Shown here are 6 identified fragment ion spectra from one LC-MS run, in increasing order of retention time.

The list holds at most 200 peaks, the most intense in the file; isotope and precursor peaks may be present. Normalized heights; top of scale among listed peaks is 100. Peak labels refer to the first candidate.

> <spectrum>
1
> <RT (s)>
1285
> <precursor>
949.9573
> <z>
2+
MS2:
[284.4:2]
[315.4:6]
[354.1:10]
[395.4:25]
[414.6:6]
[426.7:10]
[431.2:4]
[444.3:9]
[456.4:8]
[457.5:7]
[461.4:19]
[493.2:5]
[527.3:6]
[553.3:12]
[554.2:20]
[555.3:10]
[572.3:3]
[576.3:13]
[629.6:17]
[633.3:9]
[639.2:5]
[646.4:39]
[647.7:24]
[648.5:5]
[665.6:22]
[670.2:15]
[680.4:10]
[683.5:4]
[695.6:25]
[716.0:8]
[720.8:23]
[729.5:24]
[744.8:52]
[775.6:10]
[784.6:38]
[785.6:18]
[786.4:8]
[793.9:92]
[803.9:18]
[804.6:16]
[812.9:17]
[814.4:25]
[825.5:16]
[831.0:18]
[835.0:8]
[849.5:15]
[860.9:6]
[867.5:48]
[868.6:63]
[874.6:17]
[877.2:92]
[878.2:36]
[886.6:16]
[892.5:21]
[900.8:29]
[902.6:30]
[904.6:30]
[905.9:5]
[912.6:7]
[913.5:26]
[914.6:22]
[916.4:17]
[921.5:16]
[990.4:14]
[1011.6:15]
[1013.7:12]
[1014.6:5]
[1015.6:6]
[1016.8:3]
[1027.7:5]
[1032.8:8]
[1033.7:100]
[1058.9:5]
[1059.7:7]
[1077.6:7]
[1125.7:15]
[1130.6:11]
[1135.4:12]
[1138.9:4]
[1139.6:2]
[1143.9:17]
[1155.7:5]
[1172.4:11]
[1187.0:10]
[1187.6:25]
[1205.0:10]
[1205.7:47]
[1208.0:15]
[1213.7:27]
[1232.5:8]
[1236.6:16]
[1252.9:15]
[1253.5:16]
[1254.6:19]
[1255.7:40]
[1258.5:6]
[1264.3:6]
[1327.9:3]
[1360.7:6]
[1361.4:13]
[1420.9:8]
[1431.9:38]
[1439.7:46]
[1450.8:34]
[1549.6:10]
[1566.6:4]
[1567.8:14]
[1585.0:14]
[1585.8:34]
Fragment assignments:
m/z 461.4: y4
m/z 646.4: y6
m/z 874.6: y8
m/z 1032.8: y10
m/z 716.0: y14²⁺
m/z 744.8: y15²⁺
m/z 1585.0: y16
m/z 695.6: b7
m/z 867.5: b9
m/z 1253.5: b13
m/z 444.3: y4-NH3
m/z 572.3: y5-NH3
m/z 1015.6: y10-NH3
m/z 1130.6: y11-NH3
m/z 1187.6: y12-NH3
m/z 1567.8: y16-NH3
m/z 395.4: b4-NH3
m/z 849.5: b9-H2O
m/z 1236.6: b13-NH3
m/z 877.2: b18²⁺ or y18-H2O²⁺
m/z 1016.8: y10-NH3 M+1
Top hit: KGEPGPEGDTGLDGQKGEK
Match confidence: 99%
Competing matches: nothing close
Calculated monoisotopic mass: 1897.9017 Da; Explained intensity: 23%

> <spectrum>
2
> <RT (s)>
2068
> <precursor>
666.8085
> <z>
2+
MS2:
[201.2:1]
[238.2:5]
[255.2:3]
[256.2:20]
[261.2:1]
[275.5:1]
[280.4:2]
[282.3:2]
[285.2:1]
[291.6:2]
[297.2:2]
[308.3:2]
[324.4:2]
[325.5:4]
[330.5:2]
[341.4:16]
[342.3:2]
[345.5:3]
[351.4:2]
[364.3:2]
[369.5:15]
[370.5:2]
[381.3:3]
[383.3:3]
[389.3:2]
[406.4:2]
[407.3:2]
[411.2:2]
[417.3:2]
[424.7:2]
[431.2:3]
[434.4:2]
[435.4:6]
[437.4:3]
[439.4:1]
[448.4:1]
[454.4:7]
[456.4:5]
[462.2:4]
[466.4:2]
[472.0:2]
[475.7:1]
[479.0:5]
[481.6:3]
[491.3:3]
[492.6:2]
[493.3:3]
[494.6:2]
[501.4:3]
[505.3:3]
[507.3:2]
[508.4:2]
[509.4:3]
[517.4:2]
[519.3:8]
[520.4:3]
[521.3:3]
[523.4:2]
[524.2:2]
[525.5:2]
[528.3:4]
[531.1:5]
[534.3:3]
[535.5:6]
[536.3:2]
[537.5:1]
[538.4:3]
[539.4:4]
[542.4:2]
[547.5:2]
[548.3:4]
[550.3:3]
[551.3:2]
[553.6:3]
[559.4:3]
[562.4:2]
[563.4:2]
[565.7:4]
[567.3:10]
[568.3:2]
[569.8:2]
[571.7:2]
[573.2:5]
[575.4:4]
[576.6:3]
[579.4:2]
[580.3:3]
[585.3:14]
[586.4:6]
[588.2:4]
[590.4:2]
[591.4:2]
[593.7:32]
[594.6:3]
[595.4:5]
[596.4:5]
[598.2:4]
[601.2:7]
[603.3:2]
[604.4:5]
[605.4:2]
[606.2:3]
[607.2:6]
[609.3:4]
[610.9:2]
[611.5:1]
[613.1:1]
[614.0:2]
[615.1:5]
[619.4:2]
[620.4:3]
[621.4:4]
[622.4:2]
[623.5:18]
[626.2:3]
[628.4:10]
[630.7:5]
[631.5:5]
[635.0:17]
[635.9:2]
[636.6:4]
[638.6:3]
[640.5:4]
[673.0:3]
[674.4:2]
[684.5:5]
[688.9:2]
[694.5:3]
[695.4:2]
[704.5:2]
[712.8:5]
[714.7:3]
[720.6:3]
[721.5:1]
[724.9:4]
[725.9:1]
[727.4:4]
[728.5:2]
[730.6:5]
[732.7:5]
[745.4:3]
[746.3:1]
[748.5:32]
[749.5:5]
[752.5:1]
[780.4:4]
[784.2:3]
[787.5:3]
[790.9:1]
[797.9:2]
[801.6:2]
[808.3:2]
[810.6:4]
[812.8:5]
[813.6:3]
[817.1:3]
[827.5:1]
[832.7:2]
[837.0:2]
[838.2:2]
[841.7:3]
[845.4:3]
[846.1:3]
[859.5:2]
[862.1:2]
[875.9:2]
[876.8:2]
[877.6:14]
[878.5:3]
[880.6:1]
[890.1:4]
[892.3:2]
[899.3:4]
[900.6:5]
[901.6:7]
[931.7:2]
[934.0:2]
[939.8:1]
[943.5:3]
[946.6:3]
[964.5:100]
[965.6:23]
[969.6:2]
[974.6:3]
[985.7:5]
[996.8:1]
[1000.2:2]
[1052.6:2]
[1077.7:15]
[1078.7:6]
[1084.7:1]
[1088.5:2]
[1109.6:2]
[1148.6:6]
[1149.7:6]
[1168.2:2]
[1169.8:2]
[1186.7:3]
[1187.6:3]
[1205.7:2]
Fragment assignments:
m/z 381.3: y3
m/z 528.3: y4
m/z 748.5: y6
m/z 877.6: y7
m/z 964.5: y8
m/z 1077.7: y9
m/z 1148.6: y10
m/z 623.5: y11²⁺
m/z 256.2: b3
m/z 369.5: b4
m/z 456.4: b5
m/z 859.5: y7-H2O
m/z 238.2: b3-H2O
m/z 787.5: b8-H2O
m/z 341.4: a4
m/z 567.3: b6-H2O or y5-H2O
m/z 585.3: y5 or b6
m/z 370.5: b4 M+1
m/z 749.5: y6 M+1
m/z 878.5: y7 M+1
m/z 965.6: y8 M+1
m/z 1078.7: y9 M+1
Top hit: SPAISEYGM[Oxidation]YAK
Match confidence: 99%
Competing matches: nothing close
Calculated monoisotopic mass: 1331.6068 Da; Explained intensity: 36%; Protein's organism: Drosophila melanogaster

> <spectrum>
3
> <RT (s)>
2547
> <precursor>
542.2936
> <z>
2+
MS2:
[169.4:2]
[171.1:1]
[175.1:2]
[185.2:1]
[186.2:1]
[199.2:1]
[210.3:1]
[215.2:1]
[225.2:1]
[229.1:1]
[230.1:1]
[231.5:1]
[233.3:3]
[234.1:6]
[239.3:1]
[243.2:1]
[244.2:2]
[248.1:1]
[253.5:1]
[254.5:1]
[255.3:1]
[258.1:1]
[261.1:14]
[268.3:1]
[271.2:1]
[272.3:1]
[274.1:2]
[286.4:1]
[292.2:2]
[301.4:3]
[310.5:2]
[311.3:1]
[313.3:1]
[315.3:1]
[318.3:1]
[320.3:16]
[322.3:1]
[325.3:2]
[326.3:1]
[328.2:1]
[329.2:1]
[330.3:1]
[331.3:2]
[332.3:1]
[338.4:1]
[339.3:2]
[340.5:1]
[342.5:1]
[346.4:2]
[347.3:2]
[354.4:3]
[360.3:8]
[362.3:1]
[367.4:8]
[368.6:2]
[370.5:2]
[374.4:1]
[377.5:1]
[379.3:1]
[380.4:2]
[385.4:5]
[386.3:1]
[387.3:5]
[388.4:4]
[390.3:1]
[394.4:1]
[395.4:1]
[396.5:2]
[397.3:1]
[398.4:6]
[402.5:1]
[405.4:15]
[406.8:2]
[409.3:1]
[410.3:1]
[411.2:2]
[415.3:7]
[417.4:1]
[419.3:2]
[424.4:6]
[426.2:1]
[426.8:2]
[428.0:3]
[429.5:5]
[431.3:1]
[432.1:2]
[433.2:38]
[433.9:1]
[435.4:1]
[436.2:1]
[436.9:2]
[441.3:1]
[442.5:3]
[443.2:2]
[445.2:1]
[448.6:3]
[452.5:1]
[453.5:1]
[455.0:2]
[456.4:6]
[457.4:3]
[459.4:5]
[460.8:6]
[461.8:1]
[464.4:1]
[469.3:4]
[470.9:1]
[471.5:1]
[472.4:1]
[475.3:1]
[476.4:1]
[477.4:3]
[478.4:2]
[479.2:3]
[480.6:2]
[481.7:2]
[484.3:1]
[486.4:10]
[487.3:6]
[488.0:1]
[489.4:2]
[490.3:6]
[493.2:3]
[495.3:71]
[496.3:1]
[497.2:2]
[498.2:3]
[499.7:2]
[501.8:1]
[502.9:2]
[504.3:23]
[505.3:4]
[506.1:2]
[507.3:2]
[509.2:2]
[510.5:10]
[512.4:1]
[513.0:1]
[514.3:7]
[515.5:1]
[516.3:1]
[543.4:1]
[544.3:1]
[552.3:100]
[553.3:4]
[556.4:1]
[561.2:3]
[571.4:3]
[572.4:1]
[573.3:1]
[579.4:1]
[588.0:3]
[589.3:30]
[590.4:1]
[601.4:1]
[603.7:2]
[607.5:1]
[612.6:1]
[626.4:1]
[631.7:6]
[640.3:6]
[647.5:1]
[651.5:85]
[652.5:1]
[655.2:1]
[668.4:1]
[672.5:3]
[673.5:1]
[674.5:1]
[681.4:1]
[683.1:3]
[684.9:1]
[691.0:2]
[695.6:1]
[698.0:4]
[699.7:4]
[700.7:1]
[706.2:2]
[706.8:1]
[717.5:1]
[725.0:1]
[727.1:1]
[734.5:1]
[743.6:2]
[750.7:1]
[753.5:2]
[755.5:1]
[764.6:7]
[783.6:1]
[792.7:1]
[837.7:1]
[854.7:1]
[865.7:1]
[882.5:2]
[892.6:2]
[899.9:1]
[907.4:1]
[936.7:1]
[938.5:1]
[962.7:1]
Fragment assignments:
m/z 244.2: y2
m/z 301.4: y3
m/z 398.4: y4
m/z 495.3: y5
m/z 552.3: y6
m/z 651.5: y7
m/z 764.6: y8
m/z 320.3: b3
m/z 433.2: b4
m/z 589.3: b6
m/z 477.4: y5-H2O
m/z 415.3: b4-H2O
m/z 514.3: b5-H2O
m/z 571.4: b6-H2O
m/z 405.4: a4
m/z 504.3: a5
m/z 496.3: y5 M+1
m/z 553.3: y6 M+1
m/z 590.4: b6 M+1
m/z 652.5: y7 M+1
Top hit: GDFLVGPPGPK
Match confidence: 99%
Competing matches: nothing close
Calculated monoisotopic mass: 1082.5760 Da; Explained intensity: 55%; Protein's organism: Drosophila melanogaster

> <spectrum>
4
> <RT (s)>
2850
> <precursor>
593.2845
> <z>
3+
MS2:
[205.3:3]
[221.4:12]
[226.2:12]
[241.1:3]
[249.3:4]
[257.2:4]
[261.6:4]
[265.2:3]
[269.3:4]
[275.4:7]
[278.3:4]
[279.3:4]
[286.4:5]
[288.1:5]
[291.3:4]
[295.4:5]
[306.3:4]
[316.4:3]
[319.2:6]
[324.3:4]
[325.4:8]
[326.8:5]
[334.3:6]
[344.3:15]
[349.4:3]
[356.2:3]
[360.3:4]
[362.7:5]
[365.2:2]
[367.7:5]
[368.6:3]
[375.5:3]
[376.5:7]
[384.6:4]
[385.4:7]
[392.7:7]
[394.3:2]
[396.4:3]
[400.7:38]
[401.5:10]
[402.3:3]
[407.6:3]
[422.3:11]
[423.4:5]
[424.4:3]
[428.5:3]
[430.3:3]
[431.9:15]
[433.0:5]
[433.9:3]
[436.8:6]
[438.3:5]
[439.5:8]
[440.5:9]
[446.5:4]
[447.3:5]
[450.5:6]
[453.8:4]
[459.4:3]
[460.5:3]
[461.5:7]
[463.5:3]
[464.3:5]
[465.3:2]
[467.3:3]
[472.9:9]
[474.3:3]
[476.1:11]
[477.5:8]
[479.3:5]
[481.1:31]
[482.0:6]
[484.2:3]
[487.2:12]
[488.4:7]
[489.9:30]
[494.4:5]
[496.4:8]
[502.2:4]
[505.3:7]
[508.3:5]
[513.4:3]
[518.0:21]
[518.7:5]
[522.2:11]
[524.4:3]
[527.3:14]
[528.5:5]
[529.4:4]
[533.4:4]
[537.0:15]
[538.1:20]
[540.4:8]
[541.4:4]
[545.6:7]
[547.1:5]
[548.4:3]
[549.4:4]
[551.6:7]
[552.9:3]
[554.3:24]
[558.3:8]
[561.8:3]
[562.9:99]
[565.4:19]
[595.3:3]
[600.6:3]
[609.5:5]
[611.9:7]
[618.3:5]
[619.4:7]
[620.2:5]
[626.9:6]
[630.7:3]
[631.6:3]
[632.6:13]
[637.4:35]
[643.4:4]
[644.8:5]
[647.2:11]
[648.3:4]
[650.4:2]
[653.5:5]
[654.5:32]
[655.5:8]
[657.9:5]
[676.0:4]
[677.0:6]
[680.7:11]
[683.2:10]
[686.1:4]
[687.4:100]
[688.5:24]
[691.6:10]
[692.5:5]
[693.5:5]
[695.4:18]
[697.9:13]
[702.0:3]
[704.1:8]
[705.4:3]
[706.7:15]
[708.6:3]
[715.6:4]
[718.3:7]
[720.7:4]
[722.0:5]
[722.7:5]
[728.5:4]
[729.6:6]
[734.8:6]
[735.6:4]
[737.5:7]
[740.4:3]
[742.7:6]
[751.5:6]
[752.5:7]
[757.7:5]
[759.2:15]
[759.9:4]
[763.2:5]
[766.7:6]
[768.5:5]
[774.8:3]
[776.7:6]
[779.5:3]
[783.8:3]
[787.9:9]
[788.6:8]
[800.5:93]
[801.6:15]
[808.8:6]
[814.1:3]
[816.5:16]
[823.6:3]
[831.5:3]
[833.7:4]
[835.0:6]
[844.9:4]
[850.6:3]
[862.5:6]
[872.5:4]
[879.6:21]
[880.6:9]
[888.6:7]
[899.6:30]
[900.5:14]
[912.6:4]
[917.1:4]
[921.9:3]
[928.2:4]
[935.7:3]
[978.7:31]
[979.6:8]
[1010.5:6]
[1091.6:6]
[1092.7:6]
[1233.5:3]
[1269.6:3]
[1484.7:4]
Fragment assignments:
m/z 527.3: y4
m/z 687.4: y5
m/z 344.3: y5²⁺
m/z 800.5: y6
m/z 400.7: y6²⁺
m/z 899.6: y7
m/z 562.9: y9²⁺
m/z 540.4: b4
m/z 654.5: b5
m/z 751.5: b6
m/z 879.6: b7
m/z 440.5: b7²⁺
m/z 978.7: b8
m/z 489.9: b8²⁺
m/z 706.7: b11²⁺
m/z 787.9: b12²⁺
m/z 637.4: b5-NH3
m/z 481.1: b8-H2O²⁺
m/z 816.5: b13²⁺ or y13-H2O²⁺
m/z 528.5: y4 M+1
m/z 541.4: b4 M+1
m/z 655.5: b5 M+1
m/z 688.5: y5 M+1
m/z 801.6: y6 M+1
m/z 880.6: b7 M+1
m/z 900.5: y7 M+1
m/z 979.6: b8 M+1
Top hit: KYTFNPQVLC[Carbamidomethyl]C[Carbamidomethyl]YGK
Match confidence: 99%
Competing matches: nothing close
Calculated monoisotopic mass: 1776.8327 Da; Explained intensity: 42%; Protein's organism: Drosophila melanogaster

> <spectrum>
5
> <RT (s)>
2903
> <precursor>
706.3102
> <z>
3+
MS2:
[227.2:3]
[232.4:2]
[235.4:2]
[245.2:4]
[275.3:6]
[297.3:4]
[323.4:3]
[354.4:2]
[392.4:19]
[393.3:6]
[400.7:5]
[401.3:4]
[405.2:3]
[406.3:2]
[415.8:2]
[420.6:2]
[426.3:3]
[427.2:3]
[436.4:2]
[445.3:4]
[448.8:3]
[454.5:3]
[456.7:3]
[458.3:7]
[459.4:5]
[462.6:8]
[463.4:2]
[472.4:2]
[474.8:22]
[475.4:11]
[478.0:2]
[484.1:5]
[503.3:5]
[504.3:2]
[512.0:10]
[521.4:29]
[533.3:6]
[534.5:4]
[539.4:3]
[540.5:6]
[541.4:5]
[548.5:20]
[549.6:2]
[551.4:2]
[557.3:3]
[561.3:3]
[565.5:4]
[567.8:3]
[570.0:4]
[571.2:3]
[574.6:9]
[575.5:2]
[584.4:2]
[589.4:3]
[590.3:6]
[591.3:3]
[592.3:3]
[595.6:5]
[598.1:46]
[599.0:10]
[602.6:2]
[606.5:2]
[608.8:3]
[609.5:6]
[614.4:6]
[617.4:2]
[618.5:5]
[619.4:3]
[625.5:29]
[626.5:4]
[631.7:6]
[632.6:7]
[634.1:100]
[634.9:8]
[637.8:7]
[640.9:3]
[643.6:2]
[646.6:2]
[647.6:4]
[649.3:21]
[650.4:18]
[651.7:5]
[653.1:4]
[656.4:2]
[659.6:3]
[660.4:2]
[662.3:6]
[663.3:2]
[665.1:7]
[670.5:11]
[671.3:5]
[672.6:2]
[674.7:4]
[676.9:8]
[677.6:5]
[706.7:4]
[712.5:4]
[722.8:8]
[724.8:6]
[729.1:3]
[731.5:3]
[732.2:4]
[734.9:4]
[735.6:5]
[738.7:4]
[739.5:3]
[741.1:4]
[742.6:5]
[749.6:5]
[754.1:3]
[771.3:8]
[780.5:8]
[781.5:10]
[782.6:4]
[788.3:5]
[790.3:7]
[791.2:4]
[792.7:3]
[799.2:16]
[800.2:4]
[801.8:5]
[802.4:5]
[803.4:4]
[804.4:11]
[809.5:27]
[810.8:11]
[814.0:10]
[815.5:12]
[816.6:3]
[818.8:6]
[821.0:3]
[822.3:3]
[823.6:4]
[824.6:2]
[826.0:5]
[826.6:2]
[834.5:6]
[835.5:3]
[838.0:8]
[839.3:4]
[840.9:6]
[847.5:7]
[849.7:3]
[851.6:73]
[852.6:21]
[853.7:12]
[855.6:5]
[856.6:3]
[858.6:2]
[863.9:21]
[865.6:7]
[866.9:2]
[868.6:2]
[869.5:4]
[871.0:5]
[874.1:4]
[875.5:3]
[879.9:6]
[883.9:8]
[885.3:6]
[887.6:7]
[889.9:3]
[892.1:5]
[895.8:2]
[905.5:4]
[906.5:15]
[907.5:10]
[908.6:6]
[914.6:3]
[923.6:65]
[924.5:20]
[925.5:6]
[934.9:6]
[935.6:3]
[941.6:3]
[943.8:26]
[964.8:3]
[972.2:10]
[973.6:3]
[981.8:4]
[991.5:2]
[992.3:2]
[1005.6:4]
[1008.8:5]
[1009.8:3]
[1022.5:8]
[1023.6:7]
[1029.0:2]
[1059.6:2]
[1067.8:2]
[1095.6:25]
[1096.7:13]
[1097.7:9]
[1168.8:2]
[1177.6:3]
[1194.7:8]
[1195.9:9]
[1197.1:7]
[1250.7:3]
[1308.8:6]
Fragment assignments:
m/z 232.4: y2
m/z 392.4: y3
m/z 521.4: y4
m/z 649.3: y5
m/z 809.5: y6
m/z 923.6: y7
m/z 1022.5: y8
m/z 512.0: y8²⁺
m/z 634.1: y10²⁺
m/z 609.5: b5
m/z 851.6: b7
m/z 474.8: b8²⁺
m/z 1095.6: b9
m/z 548.5: b9²⁺
m/z 598.1: b10²⁺
m/z 1308.8: b11
m/z 799.2: b13²⁺
m/z 863.9: b14²⁺
m/z 943.8: b15²⁺
m/z 972.2: b16²⁺
m/z 906.5: y7-NH3
m/z 393.3: y3 M+1
m/z 852.6: b7 M+1
m/z 907.5: y7-NH3 M+1
m/z 924.5: y7 M+1
m/z 1096.7: b9 M+1
Top hit: NDHLELEPFVNC[Carbamidomethyl]QEC[Carbamidomethyl]GR
Match confidence: 99%
Competing matches: nothing close
Calculated monoisotopic mass: 2115.9102 Da; Explained intensity: 44%; Protein's organism: Drosophila melanogaster

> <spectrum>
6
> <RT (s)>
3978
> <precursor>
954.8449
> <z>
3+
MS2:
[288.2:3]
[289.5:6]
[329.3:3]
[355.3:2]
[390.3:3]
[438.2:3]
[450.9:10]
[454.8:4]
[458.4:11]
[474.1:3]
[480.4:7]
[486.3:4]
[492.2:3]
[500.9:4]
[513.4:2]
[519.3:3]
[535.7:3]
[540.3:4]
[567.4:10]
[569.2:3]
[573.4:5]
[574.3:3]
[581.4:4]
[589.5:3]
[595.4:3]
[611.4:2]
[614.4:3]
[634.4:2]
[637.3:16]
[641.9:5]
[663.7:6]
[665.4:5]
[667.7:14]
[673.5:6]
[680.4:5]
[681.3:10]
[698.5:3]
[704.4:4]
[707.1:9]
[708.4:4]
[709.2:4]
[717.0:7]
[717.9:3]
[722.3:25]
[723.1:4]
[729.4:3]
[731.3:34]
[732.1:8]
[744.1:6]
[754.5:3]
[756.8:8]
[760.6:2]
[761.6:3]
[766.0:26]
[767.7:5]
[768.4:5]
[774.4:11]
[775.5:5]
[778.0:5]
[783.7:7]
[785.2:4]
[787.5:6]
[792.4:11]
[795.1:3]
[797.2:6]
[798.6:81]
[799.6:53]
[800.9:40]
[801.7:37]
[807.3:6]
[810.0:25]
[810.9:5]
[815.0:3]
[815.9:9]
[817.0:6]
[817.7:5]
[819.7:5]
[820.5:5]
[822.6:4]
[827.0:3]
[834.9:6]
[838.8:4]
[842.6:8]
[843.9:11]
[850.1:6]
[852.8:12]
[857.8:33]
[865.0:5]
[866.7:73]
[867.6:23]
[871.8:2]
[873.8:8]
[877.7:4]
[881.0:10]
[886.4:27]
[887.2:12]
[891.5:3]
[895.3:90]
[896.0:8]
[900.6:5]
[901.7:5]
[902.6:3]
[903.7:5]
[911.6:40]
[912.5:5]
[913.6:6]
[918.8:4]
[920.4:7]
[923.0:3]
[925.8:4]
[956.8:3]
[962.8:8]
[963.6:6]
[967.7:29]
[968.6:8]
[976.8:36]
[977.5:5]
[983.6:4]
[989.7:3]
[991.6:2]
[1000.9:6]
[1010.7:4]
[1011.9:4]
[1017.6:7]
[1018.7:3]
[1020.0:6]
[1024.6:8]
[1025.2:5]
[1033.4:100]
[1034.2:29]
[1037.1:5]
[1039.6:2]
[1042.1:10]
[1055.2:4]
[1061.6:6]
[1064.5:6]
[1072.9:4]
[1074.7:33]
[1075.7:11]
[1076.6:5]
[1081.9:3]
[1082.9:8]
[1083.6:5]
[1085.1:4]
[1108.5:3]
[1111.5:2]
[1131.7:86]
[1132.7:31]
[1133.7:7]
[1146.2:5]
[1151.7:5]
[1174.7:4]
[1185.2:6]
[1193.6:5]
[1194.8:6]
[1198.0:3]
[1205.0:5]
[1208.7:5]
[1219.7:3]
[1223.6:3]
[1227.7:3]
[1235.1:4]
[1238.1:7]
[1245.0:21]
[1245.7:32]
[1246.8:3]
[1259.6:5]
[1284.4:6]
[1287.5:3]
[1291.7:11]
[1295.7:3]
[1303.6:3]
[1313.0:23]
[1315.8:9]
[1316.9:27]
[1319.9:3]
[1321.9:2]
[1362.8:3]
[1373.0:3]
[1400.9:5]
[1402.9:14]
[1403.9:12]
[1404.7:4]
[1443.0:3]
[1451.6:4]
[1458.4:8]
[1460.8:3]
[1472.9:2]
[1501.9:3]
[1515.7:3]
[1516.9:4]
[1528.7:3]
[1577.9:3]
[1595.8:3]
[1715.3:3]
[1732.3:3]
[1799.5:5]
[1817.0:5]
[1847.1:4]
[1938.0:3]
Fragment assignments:
m/z 458.4: y4
m/z 573.4: y5
m/z 798.6: y7
m/z 911.6: y8
m/z 1074.7: y9
m/z 1131.7: y10
m/z 1245.0: y11
m/z 1315.8: y12
m/z 1402.9: y13
m/z 1501.9: y14
m/z 822.6: y16²⁺
m/z 1313.0: y26²⁺
m/z 581.4: b6
m/z 1017.6: b10
m/z 1219.7: b12
m/z 681.3: b14²⁺
m/z 1460.8: b15
m/z 731.3: b15²⁺
m/z 774.4: b16²⁺
m/z 810.0: b17²⁺
m/z 866.7: b18²⁺
m/z 895.3: b19²⁺
m/z 976.8: b20²⁺
m/z 1033.4: b21²⁺
m/z 900.6: b9-H2O
m/z 722.3: b15-H2O²⁺
m/z 800.9: b17-H2O²⁺
m/z 967.7: b20-H2O²⁺
m/z 857.8: b18-H2O²⁺ or y17-NH3²⁺
m/z 799.6: y7 M+1
m/z 912.5: y8 M+1
m/z 1018.7: b10 M+1
m/z 1075.7: y9 M+1
m/z 1403.9: y13 M+1
Top hit: HTATGIISHVDSAAVSALGYLPQDLIGR
Match confidence: 90%
Competing matches: nothing close
Calculated monoisotopic mass: 2861.5036 Da; Explained intensity: 48%; Protein's organism: Drosophila melanogaster

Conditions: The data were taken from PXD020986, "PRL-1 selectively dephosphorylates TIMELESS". Origin (species): Drosophila melanogaster. tagged TIM or PER with kinases, plus PRL-1 or PRL-1 dsRNA. The sample: strain: S2; material: cells, immunoprecipitated gel band. The protease here was trypsin. Spectra were acquired by CID fragmentation; the instrument was LTQ Orbitrap Elite. Low-resolution MS/MS; allow 0.5 m/z on fragment masses.